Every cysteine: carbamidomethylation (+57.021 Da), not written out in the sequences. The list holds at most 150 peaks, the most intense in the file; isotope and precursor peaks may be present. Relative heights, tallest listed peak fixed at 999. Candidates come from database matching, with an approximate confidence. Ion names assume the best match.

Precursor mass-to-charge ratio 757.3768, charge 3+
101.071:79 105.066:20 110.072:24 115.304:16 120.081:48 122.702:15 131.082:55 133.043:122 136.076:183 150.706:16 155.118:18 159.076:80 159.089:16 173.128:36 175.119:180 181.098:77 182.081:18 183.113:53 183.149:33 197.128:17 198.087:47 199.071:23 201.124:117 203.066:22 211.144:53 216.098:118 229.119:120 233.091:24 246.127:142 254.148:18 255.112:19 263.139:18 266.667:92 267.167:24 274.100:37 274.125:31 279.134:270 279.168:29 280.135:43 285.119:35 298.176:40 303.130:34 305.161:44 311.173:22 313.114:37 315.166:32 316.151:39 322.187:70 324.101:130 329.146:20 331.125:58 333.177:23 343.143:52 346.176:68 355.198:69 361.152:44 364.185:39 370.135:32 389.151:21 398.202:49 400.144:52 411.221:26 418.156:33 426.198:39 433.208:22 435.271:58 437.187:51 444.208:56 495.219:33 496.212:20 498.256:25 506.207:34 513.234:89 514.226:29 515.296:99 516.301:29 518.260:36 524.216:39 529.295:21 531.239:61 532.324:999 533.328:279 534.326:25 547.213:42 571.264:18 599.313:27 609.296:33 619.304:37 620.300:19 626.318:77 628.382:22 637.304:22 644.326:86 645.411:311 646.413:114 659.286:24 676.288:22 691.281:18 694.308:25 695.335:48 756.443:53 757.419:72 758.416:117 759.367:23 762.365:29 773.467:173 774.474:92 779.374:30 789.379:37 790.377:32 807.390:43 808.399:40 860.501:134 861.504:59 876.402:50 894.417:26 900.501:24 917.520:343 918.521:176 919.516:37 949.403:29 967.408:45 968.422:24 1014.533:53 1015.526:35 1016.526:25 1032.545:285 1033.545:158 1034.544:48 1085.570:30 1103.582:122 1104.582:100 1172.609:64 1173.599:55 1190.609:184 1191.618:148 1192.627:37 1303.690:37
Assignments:
101.07 → Imm-Q
120.08 → Imm-F
131.08 → SA-CO internal
133.04 → Imm-C(cam)
136.08 → Imm-Y
159.08 → SA internal
175.12 → y1
183.15 → LP-CO internal
198.09 → SQ-H2O internal
201.12 → a2
203.07 → DS internal
211.14 → LP internal
216.10 → SQ internal
229.12 → b2
266.67 → y4^2
267.17 → y4^2 13C
285.12 → SQS-H2O internal
303.13 → SQS internal
305.16 → y2-NH3
313.11 → DSQ-H2O internal
316.15 → b3
322.19 → y2
324.10 → YC internal
331.13 → DSQ internal
343.14 → CIS-H2O internal
346.18 → SLY-H2O internal
361.15 → CIS internal
364.19 → SLY internal
418.16 → DSQS internal
426.20 → b4-H2O
435.27 → y3
437.19 → LYC internal
444.21 → b4
513.23 → b5-H2O
515.30 → y4-NH3
516.30 → y4-NH3 13C
524.22 → SLYC internal
531.24 → b5
532.32 → y4
533.33 → y4 13C
534.33 → y4 13C2
626.32 → b6-H2O
628.38 → y5-NH3
644.33 → b6
645.41 → y5
646.41 → y5 13C
773.47 → y6
774.47 → y6 13C
789.38 → b7-H2O
790.38 → b7-H2O 13C
807.39 → b7
808.40 → b7 13C
860.50 → y7
861.50 → y7 13C
900.50 → y8-NH3
917.52 → y8
918.52 → y8 13C
949.40 → b8-H2O
967.41 → b8
1014.53 → y9-H2O
1032.55 → y9
1033.55 → y9 13C
1034.54 → y9 13C2
1085.57 → y10-H2O
1103.58 → y10
1104.58 → y10 13C
1172.61 → y11-H2O
1190.61 → y11
1191.62 → y11 13C
1192.63 → y11 13C2
1303.69 → y12
Possible peptides:
#1 LDSQSLYCISADGSQLPLFR | 0.99
Precursor error: +1.6 ppm | Share of listed intensity explained: 74% | Precursor neutral mass: 2269.109 Da

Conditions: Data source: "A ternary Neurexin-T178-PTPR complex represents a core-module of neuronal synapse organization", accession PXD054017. Organisms in this study: Mus musculus and Rattus norvegicus. Digest: trypsin.